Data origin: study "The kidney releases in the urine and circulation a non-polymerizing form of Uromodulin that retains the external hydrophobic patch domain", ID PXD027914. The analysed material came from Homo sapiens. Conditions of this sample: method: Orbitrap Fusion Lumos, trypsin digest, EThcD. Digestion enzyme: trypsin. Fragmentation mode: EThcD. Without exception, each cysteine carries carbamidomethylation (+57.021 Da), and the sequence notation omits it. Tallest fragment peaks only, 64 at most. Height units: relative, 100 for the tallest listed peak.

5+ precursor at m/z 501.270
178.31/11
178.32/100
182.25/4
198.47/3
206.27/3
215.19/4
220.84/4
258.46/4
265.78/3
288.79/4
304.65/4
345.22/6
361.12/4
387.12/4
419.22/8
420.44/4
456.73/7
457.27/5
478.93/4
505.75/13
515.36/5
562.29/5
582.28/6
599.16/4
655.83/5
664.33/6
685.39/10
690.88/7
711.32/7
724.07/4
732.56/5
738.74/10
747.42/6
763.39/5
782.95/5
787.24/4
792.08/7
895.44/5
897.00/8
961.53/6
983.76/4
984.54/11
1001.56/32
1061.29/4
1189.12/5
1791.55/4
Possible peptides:
* VVSVLTVVHQDWLNGKEYKCK: 0.90
Mods: only the fixed ones
Formula: C113H180N30O32S
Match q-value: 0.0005
Taxon: Homo sapiens
Stretches of unproven order: S3-L5, T6-W12, G15-K16, K19-K21
What each peak is:
178.31/11 [?]
178.32/100 [?]
182.25/4 [?]
198.47/3 [?]
206.27/3 [?]
215.19/4 [?]
220.84/4 [?]
258.46/4 [?]
265.78/3 [?]
288.79/4 [?]
304.65/4 [?]
345.22/6 [?]
361.12/4 [?]
387.12/4 [?]
419.22/8 [z3]
420.44/4 [?]
456.73/7 [y7++]
457.27/5 [?]
478.93/4 [?]
505.75/13 [z8++]
515.36/5 [c5]
562.29/5 [z9++]
582.28/6 [z4]
599.16/4 [?]
655.83/5 [?]
664.33/6 [?]
685.39/10 [?]
690.88/7 [c12++]
711.32/7 [z5]
724.07/4 [?]
732.56/5 [?]
738.74/10 [?]
747.42/6 [c13++]
763.39/5 [z19+++]
782.95/5 [?]
787.24/4 [?]
792.08/7 [?]
895.44/5 [y7-NH3]
897.00/8 [c16++]
961.53/6 [c17++]
983.76/4 [?]
984.54/11 [?]
1001.56/32 [?]
1061.29/4 [?]
1189.12/5 [?]
1791.55/4 [?]